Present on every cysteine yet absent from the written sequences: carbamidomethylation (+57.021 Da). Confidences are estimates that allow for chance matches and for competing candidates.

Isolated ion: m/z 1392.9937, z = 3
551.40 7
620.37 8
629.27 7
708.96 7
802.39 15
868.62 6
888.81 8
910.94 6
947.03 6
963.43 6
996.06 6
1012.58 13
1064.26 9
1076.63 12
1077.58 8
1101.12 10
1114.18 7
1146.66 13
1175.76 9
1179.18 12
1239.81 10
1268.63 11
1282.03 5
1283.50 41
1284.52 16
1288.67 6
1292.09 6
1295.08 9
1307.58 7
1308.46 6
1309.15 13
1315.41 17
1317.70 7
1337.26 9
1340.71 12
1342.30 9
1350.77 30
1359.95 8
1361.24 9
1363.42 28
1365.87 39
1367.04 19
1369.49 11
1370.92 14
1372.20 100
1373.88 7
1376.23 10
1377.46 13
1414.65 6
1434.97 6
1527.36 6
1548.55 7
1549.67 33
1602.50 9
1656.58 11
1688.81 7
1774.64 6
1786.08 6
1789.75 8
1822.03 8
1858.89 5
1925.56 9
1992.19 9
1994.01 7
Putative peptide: ATRAEASDVANAIYDGTDAVM(ox)LSGETAAGLYPEEAVKTM(ox)R
Estimated probability: 90%
Mods: oxidation on M21 and oxidation on M39 | Elemental formula: C175H282N48O66S2 | Error: -0.8 ppm | Bond coverage: 10 of 39 | Protein: Pyruvate kinase (pyk, Q99TG5) | Location: 289-328 | Precursor neutral mass: 4175.959 Da | Order not fixed by the main ion series: T2-A6, S7-D8, V9-Y14, G16-A19, M21-L30, P32-V36, K37-R40
Peak assignments:
551.40 7 y4
620.37 8 y10^2
629.27 7 unknown
708.96 7 unknown
802.39 15 b8
868.62 6 unknown
888.81 8 unknown
910.94 6 unknown
947.03 6 b19^2
963.43 6 unknown
996.06 6 unknown
1012.58 13 unknown
1064.26 9 unknown
1076.63 12 y9
1077.58 8 y9 13C
1101.12 10 unknown
1114.18 7 unknown
1146.66 13 unknown
1175.76 9 unknown
1179.18 12 unknown
1239.81 10 y10
1268.63 11 unknown
1282.03 5 unknown
1283.50 41 unknown
1284.52 16 unknown
1288.67 6 unknown
1292.09 6 unknown
1295.08 9 unknown
1307.58 7 unknown
1308.46 6 unknown
1309.15 13 unknown
1315.41 17 y25^2
1317.70 7 unknown
1337.26 9 unknown
1340.71 12 unknown
1342.30 9 unknown
1350.77 30 unknown
1359.95 8 unknown
1361.24 9 unknown
1363.42 28 unknown
1365.87 39 unknown
1367.04 19 unknown
1369.49 11 y39^3
1370.92 14 unknown
1372.20 100 y26^2
1373.88 7 unknown
1376.23 10 unknown
1377.46 13 unknown
1414.65 6 unknown
1434.97 6 unknown
1527.36 6 unknown
1548.55 7 unknown
1549.67 33 unknown
1602.50 9 unknown
1656.58 11 unknown
1688.81 7 unknown
1774.64 6 unknown
1786.08 6 unknown
1789.75 8 y34^2
1822.03 8 unknown
1858.89 5 unknown
1925.56 9 unknown
1992.19 9 b20
1994.01 7 unknown

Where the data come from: The specimen is from Staphylococcus aureus. The sample: genotype: srtA deletion; treatment: albumin bait; extract: albumin pull-down. Proteolysis was carried out with trypsin. Instrument used: LTQ Orbitrap Elite. Fragmentation used: CID. MS2 resolution: low (0.5 m/z tolerance).